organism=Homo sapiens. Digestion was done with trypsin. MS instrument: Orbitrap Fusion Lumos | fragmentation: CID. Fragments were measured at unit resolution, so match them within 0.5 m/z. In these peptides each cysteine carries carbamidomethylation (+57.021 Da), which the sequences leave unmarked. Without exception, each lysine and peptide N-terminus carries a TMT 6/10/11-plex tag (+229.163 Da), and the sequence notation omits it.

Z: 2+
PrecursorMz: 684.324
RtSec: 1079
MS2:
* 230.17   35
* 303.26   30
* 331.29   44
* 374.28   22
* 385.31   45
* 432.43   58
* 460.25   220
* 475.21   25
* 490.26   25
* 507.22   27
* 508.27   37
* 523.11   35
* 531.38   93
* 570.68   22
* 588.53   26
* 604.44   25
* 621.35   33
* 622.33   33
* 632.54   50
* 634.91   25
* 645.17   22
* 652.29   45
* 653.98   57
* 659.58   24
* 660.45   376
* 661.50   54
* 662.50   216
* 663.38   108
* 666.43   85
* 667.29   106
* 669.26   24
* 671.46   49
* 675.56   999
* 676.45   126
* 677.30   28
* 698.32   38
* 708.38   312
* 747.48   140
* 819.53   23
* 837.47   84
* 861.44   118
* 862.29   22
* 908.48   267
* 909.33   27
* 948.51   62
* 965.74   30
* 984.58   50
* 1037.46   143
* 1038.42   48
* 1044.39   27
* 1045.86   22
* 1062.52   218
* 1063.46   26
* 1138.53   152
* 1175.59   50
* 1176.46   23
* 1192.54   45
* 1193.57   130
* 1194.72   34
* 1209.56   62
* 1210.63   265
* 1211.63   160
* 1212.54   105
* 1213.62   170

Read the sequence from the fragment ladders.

The precursor m/z of 684.324 at charge 2+ translates to a neutral mass of 1366.633 Da.

y series, C-terminal end first, starting from the mass of water plus a proton (19.018):
y 507.22: +488.20 = a gap, perhaps K(+229.16) + M
y 621.35: +114.13 = N
y 708.38: +87.03 = S
y 837.47: +129.09 = E
y 908.48: +71.01 = A
y 1037.46: +128.98 = E
How far from the last y ion to MH+? 330.18 = T with the terminal +229.16

b series (read from the N-terminus; start 1.007, a proton):
b1 331.29: +330.28 = T with the terminal +229.16
b2 460.25: +128.96 = E
b3 531.38: +71.13 = A
b4 660.45: +129.07 = E
b5 747.48: +87.03 = S
b6 861.44: +113.96 = N
b7 948.51: +87.07 = S
b8 1062.52: +114.01 = N
b9 1193.57: +131.05 = M
MH+ - H2O - last b ion: 156.06 = R

The spectrum is assigned to TEAESNSNMR, calculated mass 1366.635 Da.

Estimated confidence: very high, 99%
Explained peaks:
a1	303.26
b1	331.29
a2	432.43
b2	460.25
y4-NH3	490.26
y4	507.22
b3	531.38
y5	621.35
b4	660.45
b4 isotope	661.50
parent-H2O^2	675.56
y6	708.38
b5	747.48
y7	837.47
b6	861.44
b6 isotope	862.29
y8	908.48
y8 isotope	909.33
b7	948.51
y9	1037.46
y9 isotope	1038.42
b8	1062.52
b8 isotope	1063.46
b9-H2O	1175.59
b9	1193.57
b9 isotope	1194.72